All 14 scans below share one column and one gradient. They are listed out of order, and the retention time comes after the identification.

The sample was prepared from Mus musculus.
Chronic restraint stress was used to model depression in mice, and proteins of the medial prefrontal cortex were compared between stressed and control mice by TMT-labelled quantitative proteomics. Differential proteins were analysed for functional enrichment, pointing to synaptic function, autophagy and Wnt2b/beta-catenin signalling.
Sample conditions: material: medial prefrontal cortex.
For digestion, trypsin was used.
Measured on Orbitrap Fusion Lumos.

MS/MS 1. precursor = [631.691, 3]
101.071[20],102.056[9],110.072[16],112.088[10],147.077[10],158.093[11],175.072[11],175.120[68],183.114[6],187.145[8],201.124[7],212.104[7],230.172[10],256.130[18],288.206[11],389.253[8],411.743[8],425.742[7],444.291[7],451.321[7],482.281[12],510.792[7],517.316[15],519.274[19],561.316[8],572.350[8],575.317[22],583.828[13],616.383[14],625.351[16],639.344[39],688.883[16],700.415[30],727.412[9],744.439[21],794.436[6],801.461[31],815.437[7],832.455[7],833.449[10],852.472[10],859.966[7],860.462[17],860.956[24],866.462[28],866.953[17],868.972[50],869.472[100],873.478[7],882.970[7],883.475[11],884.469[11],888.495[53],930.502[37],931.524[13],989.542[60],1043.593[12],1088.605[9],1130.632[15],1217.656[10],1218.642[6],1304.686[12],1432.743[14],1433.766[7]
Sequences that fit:
  [+304.2071]-RQSSSLGEQVQTLR, firm
Peak annotations:
m/z 175.120: y1
m/z 639.344: b9(2+)
m/z 930.502: y8
m/z 575.317: b8(2+)
m/z 744.439: y6
m/z 101.071: imm(Q)
m/z 688.883: b10(2+)
m/z 517.316: y4
m/z 1130.632: y10
m/z 616.383: y5
m/z 1432.743: y13
m/z 1304.686: y12
m/z 1043.593: y9
m/z 482.281: b6(2+)
m/z 288.206: y2
m/z 158.093: y1-17
m/z 833.449: b5-17
m/z 1217.656: y11
m/z 112.088: imm(R-17)
m/z 102.056: imm(E)
m/z 727.412: y6-17
m/z 389.253: y3
m/z 572.350: b2-17
m/z 510.792: b7(2+)
m/z 425.742: b5(2+)
m/z 832.455: b5-18
m/z 859.966: b13(2+)
m/z 873.478: y7
m/z 794.436: b12-18(2+)
tR = 25.1 min

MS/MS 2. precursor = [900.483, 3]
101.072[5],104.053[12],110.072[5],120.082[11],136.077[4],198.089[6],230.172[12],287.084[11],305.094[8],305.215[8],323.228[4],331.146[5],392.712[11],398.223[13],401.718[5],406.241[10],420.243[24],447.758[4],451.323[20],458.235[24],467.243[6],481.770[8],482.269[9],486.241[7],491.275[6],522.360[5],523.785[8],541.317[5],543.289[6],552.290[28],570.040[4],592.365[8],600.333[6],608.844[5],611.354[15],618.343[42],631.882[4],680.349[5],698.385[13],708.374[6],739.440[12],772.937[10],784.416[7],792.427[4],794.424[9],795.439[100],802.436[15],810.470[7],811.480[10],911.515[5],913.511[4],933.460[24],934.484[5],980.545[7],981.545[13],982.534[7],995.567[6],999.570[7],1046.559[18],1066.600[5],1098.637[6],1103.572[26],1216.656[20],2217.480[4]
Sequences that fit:
  [+304.2071]-DPTPSMLGLC[+57.0215]GSLASIPSC[+57.0215]K[+304.2071], good
Peak annotations:
m/z 795.439: y4
m/z 618.343: b3
m/z 1103.572: b8
m/z 933.460: b6
m/z 420.243: b1
m/z 1216.656: b9
m/z 451.323: y1
m/z 1046.559: b7
m/z 611.354: y2
m/z 802.436: b5
m/z 698.385: y3
m/z 398.223: y4(2+)
m/z 104.053: imm(M)
m/z 287.084: C[+57.0215]GS-18 internal
m/z 305.215: whole tag
m/z 305.094: C[+57.0215]GS internal
m/z 784.416: b5-18
m/z 486.241: PSMLG internal
m/z 995.567: y6
m/z 600.333: b3-18
m/z 1066.600: y7
m/z 331.146: GLC[+57.0215] internal
tR = 49.8 min

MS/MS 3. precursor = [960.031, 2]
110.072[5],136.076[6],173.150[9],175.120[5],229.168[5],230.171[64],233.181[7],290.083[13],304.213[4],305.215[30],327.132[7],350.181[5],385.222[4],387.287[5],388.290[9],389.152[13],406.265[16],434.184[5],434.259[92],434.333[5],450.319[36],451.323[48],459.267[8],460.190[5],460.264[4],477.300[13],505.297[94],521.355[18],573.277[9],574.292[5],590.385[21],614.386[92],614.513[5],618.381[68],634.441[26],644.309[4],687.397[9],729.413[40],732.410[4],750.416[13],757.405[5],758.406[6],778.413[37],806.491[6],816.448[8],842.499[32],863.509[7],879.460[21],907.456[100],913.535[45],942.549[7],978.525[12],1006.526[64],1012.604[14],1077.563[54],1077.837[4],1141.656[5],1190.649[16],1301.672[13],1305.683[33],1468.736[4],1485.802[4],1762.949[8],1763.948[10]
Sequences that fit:
  [+304.2071]-EAIC[+57.0215]EVALDYK[+304.2071], firm
Peak annotations:
m/z 907.456: b5
m/z 505.297: b2
m/z 614.386: y2
m/z 434.259: b1
m/z 618.381: b3
m/z 1006.526: b6
m/z 1077.563: b7
m/z 451.323: y1
m/z 913.535: y5
m/z 729.413: y3
m/z 778.413: b4
m/z 1305.683: b9
m/z 842.499: y4
m/z 305.215: whole tag
m/z 590.385: a3
m/z 879.460: a5
m/z 1190.649: b8
m/z 406.265: a1
m/z 1012.604: y6
m/z 477.300: a2
m/z 290.083: C[+57.0215]E internal
m/z 389.152: C[+57.0215]EV internal
m/z 750.416: a4
m/z 1301.672: y8
m/z 978.525: a6
m/z 136.076: imm(Y)
m/z 460.190: C[+57.0215]EVA internal
m/z 1141.656: y7
m/z 1485.802: y10
m/z 1468.736: b10
tR = 43.8 min

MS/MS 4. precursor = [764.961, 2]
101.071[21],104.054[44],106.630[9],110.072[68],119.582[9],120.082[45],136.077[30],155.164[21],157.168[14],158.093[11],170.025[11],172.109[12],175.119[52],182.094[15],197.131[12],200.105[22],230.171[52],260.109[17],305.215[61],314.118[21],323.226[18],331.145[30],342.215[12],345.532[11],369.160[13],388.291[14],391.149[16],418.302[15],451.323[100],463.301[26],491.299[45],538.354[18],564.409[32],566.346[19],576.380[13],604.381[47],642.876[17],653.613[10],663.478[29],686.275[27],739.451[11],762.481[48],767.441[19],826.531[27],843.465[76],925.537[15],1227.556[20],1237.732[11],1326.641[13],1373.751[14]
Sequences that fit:
  [+304.2071]-WLYPVDK[+304.2071], firm
Peak annotations:
m/z 451.323: y1
m/z 305.215: whole tag
m/z 762.481: y4
m/z 604.381: b2
m/z 491.299: b1
m/z 136.077: imm(Y)
m/z 463.301: a1
m/z 767.441: b3
m/z 566.346: y2
m/z 925.537: y5
m/z 576.380: a2
m/z 739.451: a3
tR = 46.1 min

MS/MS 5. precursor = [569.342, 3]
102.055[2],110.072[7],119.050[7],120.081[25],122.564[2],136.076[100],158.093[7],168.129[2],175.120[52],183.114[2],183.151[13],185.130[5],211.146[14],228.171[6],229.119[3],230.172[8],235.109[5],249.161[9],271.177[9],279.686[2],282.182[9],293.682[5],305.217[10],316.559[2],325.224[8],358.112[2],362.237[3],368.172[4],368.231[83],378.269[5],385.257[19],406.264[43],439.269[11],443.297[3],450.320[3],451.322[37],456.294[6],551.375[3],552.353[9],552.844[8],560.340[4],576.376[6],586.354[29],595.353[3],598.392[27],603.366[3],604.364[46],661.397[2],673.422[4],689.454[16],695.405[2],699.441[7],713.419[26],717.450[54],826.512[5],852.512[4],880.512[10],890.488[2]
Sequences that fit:
  [+304.2071]-TPTLYLDFK[+304.2071], firm
Peak annotations:
m/z 136.076: imm(Y)
m/z 717.450: b4
m/z 604.364: b3
m/z 406.264: b1
m/z 451.322: y1
m/z 586.354: b3-18
m/z 598.392: y2
m/z 713.419: y3
m/z 120.081: imm(F)
m/z 689.454: a4
m/z 880.512: b5
m/z 305.217: whole tag
m/z 699.441: b4-18
m/z 576.376: a3
m/z 378.269: a1
m/z 229.119: LD internal
m/z 695.405: y3-18
tR = 49.6 min

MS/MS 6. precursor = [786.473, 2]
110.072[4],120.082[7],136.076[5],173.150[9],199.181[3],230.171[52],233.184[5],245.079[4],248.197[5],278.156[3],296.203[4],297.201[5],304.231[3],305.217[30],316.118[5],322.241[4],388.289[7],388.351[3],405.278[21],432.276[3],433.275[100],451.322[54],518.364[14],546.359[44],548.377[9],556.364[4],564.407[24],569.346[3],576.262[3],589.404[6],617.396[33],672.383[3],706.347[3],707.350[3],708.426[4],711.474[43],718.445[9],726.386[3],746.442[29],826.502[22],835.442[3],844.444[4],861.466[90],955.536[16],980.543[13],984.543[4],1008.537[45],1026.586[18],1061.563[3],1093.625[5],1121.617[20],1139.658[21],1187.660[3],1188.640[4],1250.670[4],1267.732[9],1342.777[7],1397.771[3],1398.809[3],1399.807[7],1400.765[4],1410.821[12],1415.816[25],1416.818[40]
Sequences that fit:
  [+304.2071]-QLAEDFLK[+304.2071], firm
Peak annotations:
m/z 433.275: b1
m/z 861.466: b5
m/z 451.322: y1
m/z 1008.537: b6
m/z 546.359: b2
m/z 711.474: y3
m/z 617.396: b3
m/z 305.217: whole tag
m/z 746.442: b4
m/z 564.407: y2
m/z 826.502: y4
m/z 1139.658: y7
m/z 405.278: a1
m/z 1121.617: b7
m/z 1026.586: y6
m/z 955.536: y5
m/z 518.364: a2
m/z 980.543: a6
m/z 718.445: a4
m/z 120.082: imm(F)
m/z 589.404: a3
m/z 1093.625: a7
m/z 316.118: AED internal
m/z 245.079: ED internal
m/z 844.444: b5-17
tR = 45.9 min

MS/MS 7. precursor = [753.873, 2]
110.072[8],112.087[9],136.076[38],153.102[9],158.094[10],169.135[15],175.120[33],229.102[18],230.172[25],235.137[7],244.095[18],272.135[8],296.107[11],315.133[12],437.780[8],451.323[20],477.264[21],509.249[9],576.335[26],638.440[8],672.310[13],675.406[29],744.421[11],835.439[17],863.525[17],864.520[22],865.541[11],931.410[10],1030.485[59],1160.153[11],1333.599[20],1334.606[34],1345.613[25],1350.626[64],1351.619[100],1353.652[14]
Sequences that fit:
  [+304.2071]-GDVVC[+57.0215]YYGNR, firm
Peak annotations:
m/z 1030.485: y8
m/z 136.076: imm(Y)
m/z 175.120: y1
m/z 675.406: b4
m/z 576.335: b3
m/z 477.264: b2
m/z 835.439: b5
m/z 672.310: y5
m/z 158.094: y1-17
m/z 931.410: y7
m/z 112.087: imm(R-17)
m/z 509.249: y4
m/z 272.135: y2-17
tR = 30.1 min

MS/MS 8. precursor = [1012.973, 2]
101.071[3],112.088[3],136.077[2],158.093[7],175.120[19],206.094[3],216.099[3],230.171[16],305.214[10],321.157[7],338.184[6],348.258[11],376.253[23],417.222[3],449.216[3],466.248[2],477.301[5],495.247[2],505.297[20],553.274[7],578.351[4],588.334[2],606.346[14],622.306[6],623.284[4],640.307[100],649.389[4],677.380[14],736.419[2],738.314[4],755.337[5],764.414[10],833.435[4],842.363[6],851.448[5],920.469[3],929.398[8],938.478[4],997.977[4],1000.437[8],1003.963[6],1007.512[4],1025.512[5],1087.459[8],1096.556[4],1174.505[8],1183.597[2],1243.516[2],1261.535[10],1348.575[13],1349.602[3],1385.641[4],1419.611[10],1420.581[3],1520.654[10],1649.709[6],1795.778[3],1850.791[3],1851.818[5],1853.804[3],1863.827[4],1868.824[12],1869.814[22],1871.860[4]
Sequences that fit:
  [+304.2071]-AETASSSSASSDSSQYR, firm
Peak annotations:
m/z 640.307: y5
m/z 376.253: b1
m/z 505.297: b2
m/z 175.120: y1
m/z 606.346: b3
m/z 677.380: b4
m/z 1348.575: y13
m/z 348.258: a1
m/z 1520.654: y15
m/z 764.414: b5
m/z 1261.535: y12
m/z 305.214: whole tag
m/z 1419.611: y14
m/z 1000.437: y9
m/z 1174.505: y11
m/z 929.398: y8
m/z 1087.459: y10
m/z 553.274: y4
m/z 321.157: y2-17
m/z 158.093: y1-17
m/z 1649.709: y16
m/z 1003.963: prec-18(2+)
m/z 842.363: y7
m/z 338.184: y2
m/z 755.337: y6
m/z 851.448: b6
m/z 477.301: a2
m/z 1025.512: b8
m/z 1385.641: b12
m/z 623.284: y5-17
m/z 938.478: b7
m/z 738.314: y6-17
m/z 1096.556: b9
m/z 833.435: b6-18
m/z 649.389: a4
m/z 1007.512: b8-18
m/z 578.351: a3
m/z 920.469: b7-18
m/z 101.071: imm(Q)
m/z 112.088: imm(R-17)
m/z 449.216: y3-17
m/z 216.099: SQ internal
m/z 736.419: a5
m/z 136.077: imm(Y)
m/z 588.334: b3-18
m/z 466.248: y3
m/z 1243.516: y12-18
tR = 20.6 min

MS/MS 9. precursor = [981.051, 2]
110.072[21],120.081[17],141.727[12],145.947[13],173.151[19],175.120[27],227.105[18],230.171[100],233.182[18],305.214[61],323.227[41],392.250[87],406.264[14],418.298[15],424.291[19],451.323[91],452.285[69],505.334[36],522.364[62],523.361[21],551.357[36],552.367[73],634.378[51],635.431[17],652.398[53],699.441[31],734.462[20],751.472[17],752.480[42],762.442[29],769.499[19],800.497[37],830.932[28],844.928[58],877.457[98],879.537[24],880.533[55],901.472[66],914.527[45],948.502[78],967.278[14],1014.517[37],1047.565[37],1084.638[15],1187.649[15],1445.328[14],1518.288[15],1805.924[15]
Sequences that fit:
  [+304.2071]-SIEQDAVNTFTK[+304.2071], firm
Peak annotations:
m/z 877.457: b5
m/z 451.323: y1
m/z 392.250: b1
m/z 948.502: b6
m/z 552.367: y2
m/z 305.214: whole tag
m/z 634.378: b3
m/z 914.527: y5
m/z 800.497: y4
m/z 1047.565: b7
m/z 505.334: b2
m/z 699.441: y3
m/z 762.442: b4
m/z 120.081: imm(F)
m/z 1084.638: y7
tR = 43.6 min

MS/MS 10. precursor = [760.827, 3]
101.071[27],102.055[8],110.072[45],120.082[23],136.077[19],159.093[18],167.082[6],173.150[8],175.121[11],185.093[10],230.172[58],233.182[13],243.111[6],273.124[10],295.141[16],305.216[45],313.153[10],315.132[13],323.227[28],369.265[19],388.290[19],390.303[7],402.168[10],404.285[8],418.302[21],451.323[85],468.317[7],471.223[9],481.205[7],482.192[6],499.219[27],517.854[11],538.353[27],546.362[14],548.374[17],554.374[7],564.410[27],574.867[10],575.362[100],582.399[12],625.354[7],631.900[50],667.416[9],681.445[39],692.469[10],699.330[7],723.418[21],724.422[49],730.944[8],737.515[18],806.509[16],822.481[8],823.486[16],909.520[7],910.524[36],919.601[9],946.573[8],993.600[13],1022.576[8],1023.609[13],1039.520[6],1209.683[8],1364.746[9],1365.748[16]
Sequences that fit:
  [+304.2071]-K[+304.2071]PTVDLVINQLK[+304.2071], firm
Peak annotations:
m/z 575.362: b5(2+)
m/z 451.323: y1
m/z 631.900: b6(2+)
m/z 305.216: whole tag
m/z 681.445: b7(2+)
m/z 564.410: y2
m/z 101.071: imm(Q)
m/z 369.265: b1(2+)
m/z 737.515: b1
m/z 806.509: y4
m/z 517.854: b4(2+)
m/z 692.469: y3
m/z 919.601: y5
m/z 468.317: b3(2+)
tR = 46.0 min

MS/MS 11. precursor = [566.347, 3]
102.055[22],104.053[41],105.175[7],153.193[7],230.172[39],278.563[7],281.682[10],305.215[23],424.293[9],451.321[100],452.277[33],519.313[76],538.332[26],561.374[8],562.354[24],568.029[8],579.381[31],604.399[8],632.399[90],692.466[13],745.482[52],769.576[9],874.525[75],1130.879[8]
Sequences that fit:
  [+304.2071]-VDILEMLQK[+304.2071], firm
Peak annotations:
m/z 451.321: y1
m/z 632.399: b3
m/z 519.313: b2
m/z 874.525: b5
m/z 745.482: b4
m/z 104.053: imm(M)
m/z 579.381: y2
m/z 562.354: y2-17
m/z 305.215: whole tag
m/z 102.055: imm(E)
m/z 692.466: y3
m/z 281.682: y2-17(2+)
m/z 561.374: y2-18
m/z 604.399: a3
tR = 57.8 min

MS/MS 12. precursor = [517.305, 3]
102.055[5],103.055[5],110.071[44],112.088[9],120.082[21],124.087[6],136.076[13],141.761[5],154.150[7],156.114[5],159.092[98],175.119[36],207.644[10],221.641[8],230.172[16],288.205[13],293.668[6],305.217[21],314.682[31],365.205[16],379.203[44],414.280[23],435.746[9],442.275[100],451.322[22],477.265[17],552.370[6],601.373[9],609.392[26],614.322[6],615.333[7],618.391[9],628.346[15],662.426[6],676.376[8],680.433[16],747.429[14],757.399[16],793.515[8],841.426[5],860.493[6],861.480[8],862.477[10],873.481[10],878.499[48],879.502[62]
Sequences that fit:
  [+304.2071]-HWELAGTK[+304.2071], firm
Peak annotations:
m/z 442.275: b1
m/z 159.092: imm(W)
m/z 379.203: b3(2+)
m/z 110.071: imm(H)
m/z 314.682: b2(2+)
m/z 609.392: y3
m/z 414.280: a1
m/z 451.322: y1
m/z 305.217: whole tag
m/z 680.433: y4
m/z 757.399: b3
m/z 435.746: b4(2+)
m/z 793.515: y5
m/z 221.641: b1(2+)
m/z 552.370: y2
m/z 102.055: imm(E)
tR = 31.6 min

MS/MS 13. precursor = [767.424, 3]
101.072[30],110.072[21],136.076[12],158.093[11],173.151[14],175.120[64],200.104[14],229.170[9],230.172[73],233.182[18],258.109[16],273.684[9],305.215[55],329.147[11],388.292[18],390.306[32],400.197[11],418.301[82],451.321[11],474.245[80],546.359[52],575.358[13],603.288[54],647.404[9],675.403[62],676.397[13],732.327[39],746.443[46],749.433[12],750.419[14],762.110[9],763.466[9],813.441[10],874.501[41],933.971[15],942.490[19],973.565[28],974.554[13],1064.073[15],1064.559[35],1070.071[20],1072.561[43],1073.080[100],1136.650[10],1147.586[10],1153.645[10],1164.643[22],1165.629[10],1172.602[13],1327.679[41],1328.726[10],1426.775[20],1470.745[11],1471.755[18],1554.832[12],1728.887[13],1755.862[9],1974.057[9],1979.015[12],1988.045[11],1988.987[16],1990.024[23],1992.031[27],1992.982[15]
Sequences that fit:
  [+304.2071]-LQEAQVYK[+304.2071]EEGNQR, firm
Peak annotations:
m/z 418.301: b1
m/z 474.245: y4
m/z 175.120: y1
m/z 675.403: b3
m/z 305.215: whole tag
m/z 603.288: y5
m/z 546.359: b2
m/z 746.443: b4
m/z 874.501: b5
m/z 732.327: y6
m/z 390.306: a1
m/z 101.072: imm(Q)
m/z 973.565: b6
m/z 1164.643: y7
m/z 1426.775: y9
m/z 258.109: QE internal
m/z 200.104: AQ internal
m/z 1554.832: y10
m/z 136.076: imm(Y)
m/z 400.197: y3-17
m/z 158.093: y1-17
m/z 329.147: QEA internal
m/z 813.441: y11(2+)
m/z 647.404: a3
tR = 29.3 min

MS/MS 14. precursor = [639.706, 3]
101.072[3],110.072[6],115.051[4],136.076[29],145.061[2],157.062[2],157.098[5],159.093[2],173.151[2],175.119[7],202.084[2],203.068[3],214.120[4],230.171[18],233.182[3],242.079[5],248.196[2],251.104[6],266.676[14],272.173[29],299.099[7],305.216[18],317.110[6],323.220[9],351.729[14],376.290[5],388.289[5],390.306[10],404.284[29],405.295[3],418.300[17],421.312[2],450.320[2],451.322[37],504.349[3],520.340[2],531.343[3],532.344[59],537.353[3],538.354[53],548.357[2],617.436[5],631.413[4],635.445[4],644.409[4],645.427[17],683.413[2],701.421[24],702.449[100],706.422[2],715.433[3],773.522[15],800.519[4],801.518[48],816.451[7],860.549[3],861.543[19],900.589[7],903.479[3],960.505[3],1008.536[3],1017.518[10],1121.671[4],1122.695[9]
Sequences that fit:
  [+304.2071]-VQIGVVGGSDYSK[+304.2071], firm
Peak annotations:
m/z 702.449: b4
m/z 532.344: b2
m/z 538.354: y2
m/z 801.518: b5
m/z 451.322: y1
m/z 136.076: imm(Y)
m/z 404.284: b1
m/z 701.421: y3
m/z 305.216: whole tag
m/z 645.427: b3
m/z 773.522: a5
m/z 1017.518: y7
m/z 900.589: b6
m/z 816.451: y4
m/z 251.104: YS internal
m/z 317.110: GGSD internal
m/z 376.290: a1
m/z 617.436: a3
m/z 157.098: GV internal
m/z 115.051: GG internal
m/z 214.120: VGG internal
m/z 504.349: a2
m/z 903.479: y5
m/z 960.505: y6
m/z 203.068: SD internal
m/z 101.072: imm(Q)
m/z 145.061: GS internal
m/z 202.084: GGS internal
m/z 683.413: y3-18
m/z 520.340: y2-18
tR = 37.9 min